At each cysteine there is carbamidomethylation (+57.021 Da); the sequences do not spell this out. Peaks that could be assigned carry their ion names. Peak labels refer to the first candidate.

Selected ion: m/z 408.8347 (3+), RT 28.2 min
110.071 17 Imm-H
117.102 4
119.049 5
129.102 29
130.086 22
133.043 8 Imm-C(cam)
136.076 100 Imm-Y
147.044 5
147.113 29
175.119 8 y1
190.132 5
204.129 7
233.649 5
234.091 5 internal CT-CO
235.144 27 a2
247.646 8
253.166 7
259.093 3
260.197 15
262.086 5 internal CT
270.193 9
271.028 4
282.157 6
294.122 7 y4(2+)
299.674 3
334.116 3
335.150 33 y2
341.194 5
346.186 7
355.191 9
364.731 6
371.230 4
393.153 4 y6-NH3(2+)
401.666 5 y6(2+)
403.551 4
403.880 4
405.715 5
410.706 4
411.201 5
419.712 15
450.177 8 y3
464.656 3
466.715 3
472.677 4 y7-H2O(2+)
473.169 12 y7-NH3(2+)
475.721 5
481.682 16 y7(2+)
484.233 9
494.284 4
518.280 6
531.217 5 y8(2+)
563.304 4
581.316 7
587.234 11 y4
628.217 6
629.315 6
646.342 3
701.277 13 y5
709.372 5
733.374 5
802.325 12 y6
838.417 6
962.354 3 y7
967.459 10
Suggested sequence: YVCTNHDCR
Confidence: 99%
PTMs: only the fixed ones | Molecular formula: C48H73N17O17S2 | Calculated mass: 1223.4812 Da | Matched intensity: 48% | Backbone bonds with an ion: 8 of 8 | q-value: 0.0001 | Organism: Dehalobacter restrictus | Measured neutral mass: 1223.482 Da | Residues whose order the peaks leave open: none
Likely also present: LRHSSQEEIK [z=3] - 147.113 = y1; 260.197 = y2; 270.193 = b2; 494.284 = b4; 518.280 = y4; 581.316 = b5; 646.342 = y5; 709.372 = b6; 733.374 = y6; 838.417 = b7; 967.459 = b8

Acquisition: Taxonomy: Dehalobacter restrictus. Digestion was done with trypsin. Instrument: Orbitrap Exploris 480; fragmentation: HCD.